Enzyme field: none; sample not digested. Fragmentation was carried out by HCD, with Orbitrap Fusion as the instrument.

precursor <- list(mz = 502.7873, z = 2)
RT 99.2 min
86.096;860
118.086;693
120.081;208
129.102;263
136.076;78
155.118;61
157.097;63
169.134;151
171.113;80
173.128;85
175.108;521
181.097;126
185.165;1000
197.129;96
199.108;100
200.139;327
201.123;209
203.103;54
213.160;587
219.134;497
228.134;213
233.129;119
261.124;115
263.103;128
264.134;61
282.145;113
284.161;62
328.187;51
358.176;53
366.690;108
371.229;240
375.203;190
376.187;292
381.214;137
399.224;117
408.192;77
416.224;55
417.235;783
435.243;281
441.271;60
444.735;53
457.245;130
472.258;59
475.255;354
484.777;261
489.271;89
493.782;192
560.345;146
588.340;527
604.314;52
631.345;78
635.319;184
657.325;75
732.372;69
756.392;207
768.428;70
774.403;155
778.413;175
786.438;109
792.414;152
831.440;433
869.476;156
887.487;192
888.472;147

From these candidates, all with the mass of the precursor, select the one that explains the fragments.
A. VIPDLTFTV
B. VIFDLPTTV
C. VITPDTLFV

B

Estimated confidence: 99%
Fragment assignments: [(118.086, "y1 +V"), (219.134, "y2 +T"), (417.235, "y4 +PT"), (792.414, "y7 +FDL"), (213.160, "b2 +VI"), (475.255, "b4 +FD"), (588.340, "b5 +L"), (786.438, "b7 +PT"), (887.487, "b8 +T"), (201.123, "y2-18"), (399.224, "y4-18"), (774.403, "y7-18"), (457.245, "b4-18"), (768.428, "b7-18"), (869.476, "b8-18"), (185.165, "a2"), (560.345, "a5"), (493.782, "precursor-18^2"), (171.113, "int PT-28"), (181.097, "int PT-18"), (199.108, "int PT"), (203.103, "int TT"), (263.103, "int FD"), (376.187, "int IFD"), (489.271, "int IFDL"), (86.096, "imm(L/I)"), (120.081, "imm(F)")]
Another precursor seems to contribute: NIFPYPVGV (2+), giving y2 175.108, b2 228.134, y4 371.229, b3 375.203, b4 472.258, y6 631.345, b5 635.319, b6 732.372, y7 778.413, b7 831.440